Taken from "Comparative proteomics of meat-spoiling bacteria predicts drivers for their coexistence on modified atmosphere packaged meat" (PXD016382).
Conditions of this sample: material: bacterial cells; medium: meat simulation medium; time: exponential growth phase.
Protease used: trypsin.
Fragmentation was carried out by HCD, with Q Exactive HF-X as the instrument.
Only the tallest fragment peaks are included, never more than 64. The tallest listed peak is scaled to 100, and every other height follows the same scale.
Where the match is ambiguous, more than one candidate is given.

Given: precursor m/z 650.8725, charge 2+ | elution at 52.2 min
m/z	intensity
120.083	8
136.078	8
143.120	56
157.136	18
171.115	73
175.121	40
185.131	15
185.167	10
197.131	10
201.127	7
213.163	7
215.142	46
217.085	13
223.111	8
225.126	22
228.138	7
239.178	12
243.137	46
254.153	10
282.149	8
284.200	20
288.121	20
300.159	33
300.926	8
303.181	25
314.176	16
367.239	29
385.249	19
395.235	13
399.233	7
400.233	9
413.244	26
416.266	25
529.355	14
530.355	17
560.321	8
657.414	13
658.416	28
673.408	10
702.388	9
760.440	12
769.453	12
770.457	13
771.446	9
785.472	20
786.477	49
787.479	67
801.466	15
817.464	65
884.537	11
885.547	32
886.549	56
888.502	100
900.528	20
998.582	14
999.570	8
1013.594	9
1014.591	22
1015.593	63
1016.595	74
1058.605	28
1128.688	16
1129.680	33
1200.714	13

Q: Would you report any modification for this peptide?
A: Nope.

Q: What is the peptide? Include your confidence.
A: ELGIAGSLNSLAR
How sure: near certain, 99%

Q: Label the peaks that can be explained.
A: 175.121 -> y1; 215.142 -> a2; 225.126 -> b2-H2O; 243.137 -> b2; 282.149 -> b3-H2O; 284.200 -> int LGI; 300.159 -> b3; 385.249 -> a4; 395.235 -> b4-H2O; 400.233 -> y8-H2O^2+; 413.244 -> b4; 560.321 -> y5; 673.408 -> y6; 760.440 -> y7; 817.464 -> y8; 888.502 -> y9; 1058.605 -> y11

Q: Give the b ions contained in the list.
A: b2, b3 and b4.

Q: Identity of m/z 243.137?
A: That's b2 at m/z 243.137, in other words the first 2 residues (EL), charge 1+.

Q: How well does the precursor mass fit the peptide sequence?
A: Error in ppm: +12.1 (calculated m/z 650.8646).